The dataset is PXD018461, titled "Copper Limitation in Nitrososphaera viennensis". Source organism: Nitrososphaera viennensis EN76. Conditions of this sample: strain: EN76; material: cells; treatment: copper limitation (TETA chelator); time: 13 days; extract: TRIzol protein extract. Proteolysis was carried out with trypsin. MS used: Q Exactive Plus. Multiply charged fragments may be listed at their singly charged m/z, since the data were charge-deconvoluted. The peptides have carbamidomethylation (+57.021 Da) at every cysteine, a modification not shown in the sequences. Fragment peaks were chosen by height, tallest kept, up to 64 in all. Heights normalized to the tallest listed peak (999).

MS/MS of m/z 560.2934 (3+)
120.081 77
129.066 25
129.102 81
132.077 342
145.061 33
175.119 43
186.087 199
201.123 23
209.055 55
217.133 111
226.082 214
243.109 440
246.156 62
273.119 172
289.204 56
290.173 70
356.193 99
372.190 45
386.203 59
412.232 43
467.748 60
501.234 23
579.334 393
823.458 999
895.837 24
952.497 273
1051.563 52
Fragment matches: 120.081 Imm-F | 145.061 int. SG | 175.119 y1 | 186.087 int. GQ | 201.123 int. LS | 226.082 b2-NH3 | 243.109 b2 | 246.156 y2 | 273.119 int. SGQ | 290.173 y5²⁺ | 356.193 b3 | 372.190 int. SGQV | 386.203 int. QLSG | 412.232 y7²⁺ | 467.748 y8-H2O²⁺ | 579.334 y5 | 823.458 y7 | 952.497 y8 | 1051.563 y9
Proposed peptide: NQLSGQVEPFPHVAR (prob. 99%)
Chemical formula: C74H115N23O22
Monoisotopic mass: 1677.8587 Da
Matched intensity: 82%
Backbone bonds with an ion: 8 of 14
Observed mass: 1677.858 Da